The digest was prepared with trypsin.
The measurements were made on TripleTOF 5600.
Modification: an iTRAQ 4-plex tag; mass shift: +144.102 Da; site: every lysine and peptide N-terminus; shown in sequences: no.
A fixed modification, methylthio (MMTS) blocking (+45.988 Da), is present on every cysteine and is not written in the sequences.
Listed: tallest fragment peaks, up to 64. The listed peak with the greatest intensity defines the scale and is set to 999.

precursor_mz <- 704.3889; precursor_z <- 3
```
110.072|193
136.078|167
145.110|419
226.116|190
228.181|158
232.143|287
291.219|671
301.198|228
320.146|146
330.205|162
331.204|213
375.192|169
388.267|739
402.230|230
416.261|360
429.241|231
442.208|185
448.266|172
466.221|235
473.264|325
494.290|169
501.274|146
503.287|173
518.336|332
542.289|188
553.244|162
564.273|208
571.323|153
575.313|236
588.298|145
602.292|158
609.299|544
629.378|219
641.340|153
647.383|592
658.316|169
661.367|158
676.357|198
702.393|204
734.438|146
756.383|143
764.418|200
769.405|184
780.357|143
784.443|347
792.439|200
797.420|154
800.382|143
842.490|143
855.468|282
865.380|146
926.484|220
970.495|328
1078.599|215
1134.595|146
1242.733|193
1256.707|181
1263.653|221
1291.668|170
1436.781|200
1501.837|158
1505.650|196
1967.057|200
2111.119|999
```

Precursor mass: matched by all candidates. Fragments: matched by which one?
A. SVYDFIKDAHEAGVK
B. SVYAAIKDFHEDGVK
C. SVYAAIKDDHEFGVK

Result: A, SVYDFIKDAHEAGVK. Matches among the b and y ions: 12 for A, 3 for B and 3 for C.

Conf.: secure
Fragment annotation: 110.07 Imm-H, 136.08 Imm-Y, 145.11 whole tag, 232.14 b1, 291.22 y1, 331.20 b2, 518.34 y4, 571.32 b7++, 609.30 b4, 629.38 y5-H2O, 647.38 y5, 756.38 b5, 784.44 y6, 797.42 b11++, 855.47 y7, 970.50 y8